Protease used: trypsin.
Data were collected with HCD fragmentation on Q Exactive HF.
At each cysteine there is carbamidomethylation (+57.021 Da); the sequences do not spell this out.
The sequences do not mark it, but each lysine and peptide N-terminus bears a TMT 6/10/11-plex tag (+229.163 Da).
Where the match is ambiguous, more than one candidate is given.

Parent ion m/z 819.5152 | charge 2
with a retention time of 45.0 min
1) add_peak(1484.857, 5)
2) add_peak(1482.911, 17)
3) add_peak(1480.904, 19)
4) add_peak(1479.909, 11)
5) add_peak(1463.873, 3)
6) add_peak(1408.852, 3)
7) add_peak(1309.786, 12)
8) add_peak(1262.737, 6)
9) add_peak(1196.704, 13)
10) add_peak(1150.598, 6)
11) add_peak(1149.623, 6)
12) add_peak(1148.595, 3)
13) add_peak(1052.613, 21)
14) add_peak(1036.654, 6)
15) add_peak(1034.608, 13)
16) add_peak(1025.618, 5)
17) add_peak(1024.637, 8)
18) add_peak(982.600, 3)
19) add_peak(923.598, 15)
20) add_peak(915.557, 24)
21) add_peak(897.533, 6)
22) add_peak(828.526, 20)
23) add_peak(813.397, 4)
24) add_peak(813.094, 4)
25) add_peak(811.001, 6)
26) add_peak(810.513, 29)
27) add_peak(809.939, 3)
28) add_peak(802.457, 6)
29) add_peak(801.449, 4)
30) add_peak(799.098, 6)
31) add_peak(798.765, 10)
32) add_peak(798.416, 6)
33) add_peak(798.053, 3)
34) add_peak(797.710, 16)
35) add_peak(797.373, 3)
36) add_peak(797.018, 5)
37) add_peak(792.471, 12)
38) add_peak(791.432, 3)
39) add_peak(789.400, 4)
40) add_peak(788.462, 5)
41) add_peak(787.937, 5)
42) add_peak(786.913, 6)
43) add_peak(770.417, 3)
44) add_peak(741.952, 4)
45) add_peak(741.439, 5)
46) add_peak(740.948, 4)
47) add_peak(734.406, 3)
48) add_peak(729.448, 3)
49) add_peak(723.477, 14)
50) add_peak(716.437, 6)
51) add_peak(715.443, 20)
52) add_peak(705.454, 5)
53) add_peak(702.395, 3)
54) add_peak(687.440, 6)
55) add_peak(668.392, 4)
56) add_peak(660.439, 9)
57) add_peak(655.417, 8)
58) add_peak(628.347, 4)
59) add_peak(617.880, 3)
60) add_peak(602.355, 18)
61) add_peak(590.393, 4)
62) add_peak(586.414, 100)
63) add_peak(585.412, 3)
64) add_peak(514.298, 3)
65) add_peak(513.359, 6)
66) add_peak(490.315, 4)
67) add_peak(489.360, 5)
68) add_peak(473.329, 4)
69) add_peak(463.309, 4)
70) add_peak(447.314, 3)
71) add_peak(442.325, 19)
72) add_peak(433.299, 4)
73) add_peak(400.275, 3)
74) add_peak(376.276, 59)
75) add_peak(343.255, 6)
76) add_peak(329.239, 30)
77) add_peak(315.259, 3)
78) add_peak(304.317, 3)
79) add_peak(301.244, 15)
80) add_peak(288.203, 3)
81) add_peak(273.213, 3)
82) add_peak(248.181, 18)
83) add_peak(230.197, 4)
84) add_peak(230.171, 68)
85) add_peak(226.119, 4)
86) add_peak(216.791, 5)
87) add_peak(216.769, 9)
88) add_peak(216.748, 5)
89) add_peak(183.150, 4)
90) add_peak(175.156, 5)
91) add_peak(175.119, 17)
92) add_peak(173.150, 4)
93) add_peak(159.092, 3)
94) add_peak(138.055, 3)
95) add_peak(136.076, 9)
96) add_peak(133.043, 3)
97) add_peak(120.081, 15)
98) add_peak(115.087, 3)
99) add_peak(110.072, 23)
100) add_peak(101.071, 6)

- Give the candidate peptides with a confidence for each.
  VICILSHPIK (very high)

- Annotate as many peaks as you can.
  y1+ 376.276
y2+ 489.360
y3+ 586.414
y4+ 723.477
y5+ 810.513
y6+ 923.598
y8+ 1196.704
y9+ 1309.786
b1+ 329.239
b2+ 442.325
b3+ 602.355
b4+ 715.443
b5+ 828.526
b6+ 915.557
b7+ 1052.613
b9+ 1262.737
b6-H2O+ 897.533
b7-H2O+ 1034.608
a1+ 301.244
a4+ 687.440
parent-NH3++ 811.001
H immonium 110.072
C(cam) immonium 133.043
cleaved tag 230.171

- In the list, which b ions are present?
  b1, b2, b3, b4, b5, b6, b7 and b9.

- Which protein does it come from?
  Rab GDP dissociation inhibitor beta (Gdi2, P50399), residues 300 to 309.

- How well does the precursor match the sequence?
  Theoretical m/z = 819.5125, thus error = +3.3 ppm.